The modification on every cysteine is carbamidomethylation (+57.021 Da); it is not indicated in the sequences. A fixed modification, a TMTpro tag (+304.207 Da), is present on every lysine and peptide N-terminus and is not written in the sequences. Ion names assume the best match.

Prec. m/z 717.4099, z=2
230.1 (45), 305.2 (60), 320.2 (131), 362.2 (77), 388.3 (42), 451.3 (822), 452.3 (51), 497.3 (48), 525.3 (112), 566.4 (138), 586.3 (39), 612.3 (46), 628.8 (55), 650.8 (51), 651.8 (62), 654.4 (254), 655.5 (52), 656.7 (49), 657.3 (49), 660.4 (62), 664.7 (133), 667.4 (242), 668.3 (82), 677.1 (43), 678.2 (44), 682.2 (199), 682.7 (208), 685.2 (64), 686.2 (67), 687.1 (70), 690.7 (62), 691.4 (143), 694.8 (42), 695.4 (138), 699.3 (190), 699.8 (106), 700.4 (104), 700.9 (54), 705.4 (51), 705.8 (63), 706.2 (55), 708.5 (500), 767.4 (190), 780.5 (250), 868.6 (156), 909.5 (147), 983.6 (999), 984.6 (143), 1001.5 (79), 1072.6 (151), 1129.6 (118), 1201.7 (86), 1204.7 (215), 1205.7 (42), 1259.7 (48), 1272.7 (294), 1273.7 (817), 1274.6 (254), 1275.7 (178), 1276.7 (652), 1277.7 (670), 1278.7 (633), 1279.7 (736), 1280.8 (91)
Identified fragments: 451.3 -> y1 +K, 566.4 -> y2 +D, 667.4 -> y3 +T, 780.5 -> y4 +L, 909.5 -> y5 +E, 1072.6 -> y6 +Y, 362.2 -> b1 +G, 525.3 -> b2 +Y, 654.4 -> b3 +E, 767.4 -> b4 +L, 868.6 -> b5 +T, 983.6 -> b6 +D, 497.3 -> a2, 708.5 -> parent-H2O 2+, 452.3 -> y1 M+1, 655.5 -> b3 M+1, 668.3 -> y3 M+1, 984.6 -> b6 M+1
Proposed peptide: GYELTDK
Confidence in the match: firm
Theoretical neutral mass: 1432.8059 Da
Share of listed intensity explained: 37%
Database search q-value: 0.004
Source protein: Neutral metalloproteinase (KY5_0630c, A0A291Q2C1)
Protein positions: 239-245
Peptide ends: one end was not made by the enzyme
Order taken from the database: none

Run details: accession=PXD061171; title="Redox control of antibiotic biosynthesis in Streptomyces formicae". The sample analysed here came from Streptomyces formicae. Sample details: material: whole-cell biomass; medium: SFM agar; time: 5 days growth. Proteins were digested with trypsin. Recorded with CID fragmentation (instrument: Orbitrap Eclipse). The fragment scans are low resolution (about ±0.5 m/z).